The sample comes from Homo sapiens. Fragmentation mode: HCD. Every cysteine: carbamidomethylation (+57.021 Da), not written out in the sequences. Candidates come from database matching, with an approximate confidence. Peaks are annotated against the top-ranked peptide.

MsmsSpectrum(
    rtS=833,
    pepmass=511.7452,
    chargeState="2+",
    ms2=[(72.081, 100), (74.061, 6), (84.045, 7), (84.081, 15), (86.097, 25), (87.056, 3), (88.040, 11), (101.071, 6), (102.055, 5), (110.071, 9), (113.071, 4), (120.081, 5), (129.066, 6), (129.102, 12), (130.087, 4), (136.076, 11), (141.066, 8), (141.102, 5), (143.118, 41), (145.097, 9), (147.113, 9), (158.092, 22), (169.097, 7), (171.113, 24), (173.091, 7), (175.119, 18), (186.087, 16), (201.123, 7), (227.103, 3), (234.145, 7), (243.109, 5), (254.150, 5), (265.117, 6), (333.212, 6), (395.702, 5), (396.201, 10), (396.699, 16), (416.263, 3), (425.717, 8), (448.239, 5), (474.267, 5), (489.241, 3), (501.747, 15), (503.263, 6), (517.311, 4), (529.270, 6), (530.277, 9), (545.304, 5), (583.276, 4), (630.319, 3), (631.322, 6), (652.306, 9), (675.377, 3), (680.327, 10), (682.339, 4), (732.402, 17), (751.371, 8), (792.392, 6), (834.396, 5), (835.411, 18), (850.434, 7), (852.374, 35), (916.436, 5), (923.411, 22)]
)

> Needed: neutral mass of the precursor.
With 1.00728 as the proton mass, (m/z − 1.00728) × 2 = 1021.476 Da.

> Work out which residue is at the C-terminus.
Lysine, K.

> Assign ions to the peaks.
- 72.081: V immonium
- 74.061: T immonium
- 84.081: K-NH3 immonium
- 88.040: D immonium
- 129.102: y1-H2O
- 130.087: y1-NH3
- 143.118: a2
- 147.113: y1
- 171.113: b2
- 333.212: y3
- 448.239: y4
- 680.327: y6
- 852.374: y8
- 923.411: y9

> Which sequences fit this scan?
VAGDTMDSVK - near certain

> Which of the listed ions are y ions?
y1, y3, y4, y6, y8 and y9.